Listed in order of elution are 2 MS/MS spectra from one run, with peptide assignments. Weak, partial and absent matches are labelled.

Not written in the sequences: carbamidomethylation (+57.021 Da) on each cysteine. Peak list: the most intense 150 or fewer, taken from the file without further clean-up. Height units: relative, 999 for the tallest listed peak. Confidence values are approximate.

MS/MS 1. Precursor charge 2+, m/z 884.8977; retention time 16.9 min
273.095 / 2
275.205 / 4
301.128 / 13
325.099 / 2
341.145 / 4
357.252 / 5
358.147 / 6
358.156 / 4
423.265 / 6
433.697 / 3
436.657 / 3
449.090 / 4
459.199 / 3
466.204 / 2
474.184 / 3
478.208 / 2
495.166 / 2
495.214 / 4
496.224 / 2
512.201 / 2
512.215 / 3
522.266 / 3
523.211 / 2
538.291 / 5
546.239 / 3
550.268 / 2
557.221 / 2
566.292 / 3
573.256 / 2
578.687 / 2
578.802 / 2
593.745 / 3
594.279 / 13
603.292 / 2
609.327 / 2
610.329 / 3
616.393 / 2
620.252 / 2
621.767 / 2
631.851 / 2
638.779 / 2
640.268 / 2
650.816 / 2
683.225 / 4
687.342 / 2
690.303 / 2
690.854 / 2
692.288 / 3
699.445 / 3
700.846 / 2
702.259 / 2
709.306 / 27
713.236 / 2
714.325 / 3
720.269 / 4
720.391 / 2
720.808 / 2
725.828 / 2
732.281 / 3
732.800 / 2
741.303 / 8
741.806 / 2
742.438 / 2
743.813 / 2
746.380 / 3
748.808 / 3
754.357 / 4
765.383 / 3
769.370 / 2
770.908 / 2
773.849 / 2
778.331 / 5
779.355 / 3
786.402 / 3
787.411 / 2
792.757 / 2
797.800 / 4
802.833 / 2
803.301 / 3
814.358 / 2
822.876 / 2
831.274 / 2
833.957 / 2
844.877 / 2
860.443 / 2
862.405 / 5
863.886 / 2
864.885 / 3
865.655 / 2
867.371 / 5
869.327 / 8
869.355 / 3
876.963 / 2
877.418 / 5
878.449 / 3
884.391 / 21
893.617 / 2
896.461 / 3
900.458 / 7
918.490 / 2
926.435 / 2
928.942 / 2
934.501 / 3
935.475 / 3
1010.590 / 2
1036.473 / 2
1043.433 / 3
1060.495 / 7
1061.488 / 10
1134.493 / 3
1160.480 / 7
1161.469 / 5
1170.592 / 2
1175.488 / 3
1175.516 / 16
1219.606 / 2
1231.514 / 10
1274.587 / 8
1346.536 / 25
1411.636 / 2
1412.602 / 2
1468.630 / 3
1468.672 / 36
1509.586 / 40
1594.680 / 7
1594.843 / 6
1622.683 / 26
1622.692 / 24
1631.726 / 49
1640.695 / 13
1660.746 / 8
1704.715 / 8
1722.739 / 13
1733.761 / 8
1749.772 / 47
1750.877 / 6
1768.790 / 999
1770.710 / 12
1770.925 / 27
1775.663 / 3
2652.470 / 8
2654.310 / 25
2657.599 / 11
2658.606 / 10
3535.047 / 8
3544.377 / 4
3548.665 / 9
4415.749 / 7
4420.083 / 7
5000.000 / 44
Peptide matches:
1. HYGHVDCPGHADYIK | firm
Assignments: b2 301.128, y3 423.265, b4 495.214, y4 538.291, b5 594.279, y5 609.327, b6 709.306, y13-H2O^2+ 725.828, y6 746.380, b14-H2O^2+ 802.833, y8 900.458, y9 1060.495, b10 1160.480, y10 1175.516, b11 1231.514, y11 1274.587, b12 1346.536, y12 1411.636, y13 1468.672, b13 1509.586, a14 1594.680, b14 1622.683, y14 1631.726, p 1768.790

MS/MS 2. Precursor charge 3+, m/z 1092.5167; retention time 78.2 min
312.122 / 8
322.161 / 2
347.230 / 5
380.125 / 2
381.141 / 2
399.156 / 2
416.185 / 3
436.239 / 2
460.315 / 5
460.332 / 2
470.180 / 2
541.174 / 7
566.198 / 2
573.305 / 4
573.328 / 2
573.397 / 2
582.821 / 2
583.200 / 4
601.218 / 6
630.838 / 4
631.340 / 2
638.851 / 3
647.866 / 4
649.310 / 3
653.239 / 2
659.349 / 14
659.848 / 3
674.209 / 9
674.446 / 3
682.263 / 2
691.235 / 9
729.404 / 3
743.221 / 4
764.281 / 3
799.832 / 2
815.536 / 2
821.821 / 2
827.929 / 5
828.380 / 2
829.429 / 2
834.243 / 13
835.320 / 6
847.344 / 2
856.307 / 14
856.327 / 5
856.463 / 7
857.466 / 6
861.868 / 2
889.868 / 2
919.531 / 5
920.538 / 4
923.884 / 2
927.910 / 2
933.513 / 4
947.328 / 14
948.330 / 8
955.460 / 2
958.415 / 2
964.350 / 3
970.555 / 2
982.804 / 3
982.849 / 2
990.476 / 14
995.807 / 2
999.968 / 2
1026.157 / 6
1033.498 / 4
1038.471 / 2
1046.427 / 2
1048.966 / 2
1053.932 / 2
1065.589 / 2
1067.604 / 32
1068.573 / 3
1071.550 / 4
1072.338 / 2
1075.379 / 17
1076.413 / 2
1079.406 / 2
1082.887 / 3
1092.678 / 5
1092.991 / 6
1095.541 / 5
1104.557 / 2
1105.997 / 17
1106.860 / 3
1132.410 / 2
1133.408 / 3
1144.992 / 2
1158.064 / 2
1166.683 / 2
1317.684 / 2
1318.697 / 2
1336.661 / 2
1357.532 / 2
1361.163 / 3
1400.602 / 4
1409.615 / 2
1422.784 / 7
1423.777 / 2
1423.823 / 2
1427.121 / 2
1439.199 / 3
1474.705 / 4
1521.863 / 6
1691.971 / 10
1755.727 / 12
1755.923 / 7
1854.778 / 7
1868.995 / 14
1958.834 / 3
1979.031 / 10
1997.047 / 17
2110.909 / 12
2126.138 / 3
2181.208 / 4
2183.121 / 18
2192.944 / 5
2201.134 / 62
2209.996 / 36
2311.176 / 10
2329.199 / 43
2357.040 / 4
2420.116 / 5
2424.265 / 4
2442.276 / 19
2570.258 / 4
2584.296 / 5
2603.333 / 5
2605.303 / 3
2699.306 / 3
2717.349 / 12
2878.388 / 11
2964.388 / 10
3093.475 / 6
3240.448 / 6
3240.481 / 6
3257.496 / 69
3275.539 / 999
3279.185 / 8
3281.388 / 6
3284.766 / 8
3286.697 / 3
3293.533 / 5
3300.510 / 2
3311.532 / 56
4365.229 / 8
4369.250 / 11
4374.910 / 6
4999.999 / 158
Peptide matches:
1. GGSMHMYAPNFYGGNGIVGAQVPLGAGVAFAHK | tentative
Assignments: b5 470.180, y5 573.305, b6 601.218, y13^2+ 647.866, y7 729.404, b7 764.281, b8 835.320, y10 970.555, b10 1046.427, y11 1067.604, b23-NH3^2+ 1144.992, y12 1166.683, y15 1422.784, y15 iso1 1423.777, y16 1521.863, y18 1691.971, y25-NH3 2424.265

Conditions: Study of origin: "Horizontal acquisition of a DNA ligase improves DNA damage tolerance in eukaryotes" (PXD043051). The sample originates from Adineta vaga. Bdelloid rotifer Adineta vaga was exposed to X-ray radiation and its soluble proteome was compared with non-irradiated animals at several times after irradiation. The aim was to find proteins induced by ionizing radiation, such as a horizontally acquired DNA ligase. Sample conditions: material: whole animal soluble protein extract. The peptides result from digestion with trypsin. Acquired on timsTOF Pro.